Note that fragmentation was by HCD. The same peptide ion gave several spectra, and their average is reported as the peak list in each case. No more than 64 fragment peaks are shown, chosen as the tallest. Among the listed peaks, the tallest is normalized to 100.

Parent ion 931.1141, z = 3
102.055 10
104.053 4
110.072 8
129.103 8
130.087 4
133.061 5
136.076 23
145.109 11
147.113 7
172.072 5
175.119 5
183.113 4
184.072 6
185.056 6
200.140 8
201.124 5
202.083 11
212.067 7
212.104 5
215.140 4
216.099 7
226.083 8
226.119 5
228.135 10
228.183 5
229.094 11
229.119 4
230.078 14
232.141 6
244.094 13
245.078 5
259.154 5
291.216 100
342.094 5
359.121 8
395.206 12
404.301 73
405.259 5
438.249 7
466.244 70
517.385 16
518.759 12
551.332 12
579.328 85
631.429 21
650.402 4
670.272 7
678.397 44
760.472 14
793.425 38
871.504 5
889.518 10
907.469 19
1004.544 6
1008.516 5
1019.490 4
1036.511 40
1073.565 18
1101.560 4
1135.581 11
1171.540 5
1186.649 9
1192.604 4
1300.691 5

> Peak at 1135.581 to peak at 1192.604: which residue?
The gap equals 57.023 and corresponds to glycine (G), which has a residue mass of 57.021.

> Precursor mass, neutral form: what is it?
2790.320 Da, where the mass equals 3 times (m/z − 1.00728).

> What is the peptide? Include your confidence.
(itraq4)-SYALVDNEVGNSNIS(ph)DEENIIK(itraq4)
Confidence in the match: almost certain

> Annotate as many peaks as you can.
291.216 -> y1, 579.328 -> b4, 404.301 -> y2, 466.244 -> b3, 678.397 -> b5, 1036.511 -> b8, 793.425 -> b6, 136.076 -> imm(Y), 631.429 -> y4, 907.469 -> b7, 1073.565 -> y8-98, 517.385 -> y3, 230.078 -> DN internal, 760.472 -> y5, 244.094 -> NE internal, 551.332 -> a4, 395.206 -> b2, 202.083 -> NS internal, 145.109 -> intact tag, 1135.581 -> b9, 889.518 -> y6, 102.055 -> imm(E), 228.135 -> NI internal, 1186.649 -> y9-98, 200.140 -> NI-28 internal, 359.121 -> DNE internal, 226.083 -> NE-18 internal, 438.249 -> a3, 216.099 -> NE-28 internal, 184.072 -> NS-18 internal, 232.141 -> b1, 1004.544 -> y7, 1171.540 -> y8, 201.124 -> EV-28 internal, 172.072 -> GN internal, 871.504 -> y6-18, 1008.516 -> a8, 1300.691 -> y10-98, 245.078 -> DE internal, 1192.604 -> b10, 1019.490 -> b8-17, 650.402 -> a5, 229.119 -> EV internal